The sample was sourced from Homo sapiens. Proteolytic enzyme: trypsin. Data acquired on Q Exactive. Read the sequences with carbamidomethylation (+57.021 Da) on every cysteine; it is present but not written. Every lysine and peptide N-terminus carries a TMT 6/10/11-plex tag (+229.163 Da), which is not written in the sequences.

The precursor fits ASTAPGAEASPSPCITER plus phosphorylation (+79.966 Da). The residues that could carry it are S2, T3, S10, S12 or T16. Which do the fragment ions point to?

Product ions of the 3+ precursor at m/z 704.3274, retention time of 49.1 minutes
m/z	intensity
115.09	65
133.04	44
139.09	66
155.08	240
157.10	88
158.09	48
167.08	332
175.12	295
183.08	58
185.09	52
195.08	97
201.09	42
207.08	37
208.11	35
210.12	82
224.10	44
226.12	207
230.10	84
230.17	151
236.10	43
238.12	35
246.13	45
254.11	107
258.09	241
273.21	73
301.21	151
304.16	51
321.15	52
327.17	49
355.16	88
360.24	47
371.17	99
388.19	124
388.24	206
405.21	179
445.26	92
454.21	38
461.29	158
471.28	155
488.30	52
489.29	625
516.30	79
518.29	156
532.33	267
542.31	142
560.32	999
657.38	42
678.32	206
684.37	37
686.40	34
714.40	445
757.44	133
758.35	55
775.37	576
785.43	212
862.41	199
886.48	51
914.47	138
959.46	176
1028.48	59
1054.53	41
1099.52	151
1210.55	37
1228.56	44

Answer: S10 (ASTAPGAEAS[+79.9663]PSPCITER). Putting the modification on S10 matches y7 at 862.41 and y8 at 959.46; putting it on S12 does not. The fragment evidence, y5 at 678.32, y6 at 775.37 and y7 at 862.41, agrees with S10 but not with T16. It is S10, and not T3, that fits b3 at 489.29, b4 at 560.32 and b6 at 714.40.

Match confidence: 0.99
Assigned peaks: y1 +R 175.12, y2 +E 304.16, y3 +T 405.21, y4 +I 518.29, y5 +C 678.32, y6 +P 775.37, y6^2+ 388.19, y7 +S 862.41, y8 +P 959.46, b1 +A 301.21, b2 +S 388.24, b3 +T 489.29, b4 +A 560.32, b5 +P 657.38, b6 +G 714.40, b7 +A 785.43, b8 +E 914.47, y1-17 158.09, y6-17 758.35, y9-98 1028.48, y10-98 1099.52, y11-98 1228.56, b3-18 471.28, b4-18 542.31, b10-98 1054.53, a1 273.21, a2 360.24, a3 461.29, a4 532.33, a6 686.40, a7 757.44, a8 886.48, internal PG 155.08, internal PS-28 157.10, internal PS-18 167.08, internal AE-18 183.08, internal PS 185.09, internal AE 201.09, internal APG 226.12, internal PC-28 230.10, internal PC 258.09, internal TAPG 327.17, internal PGAE 355.16, internal PCI 371.17, imm(C(cam)) 133.04, intact tag 230.17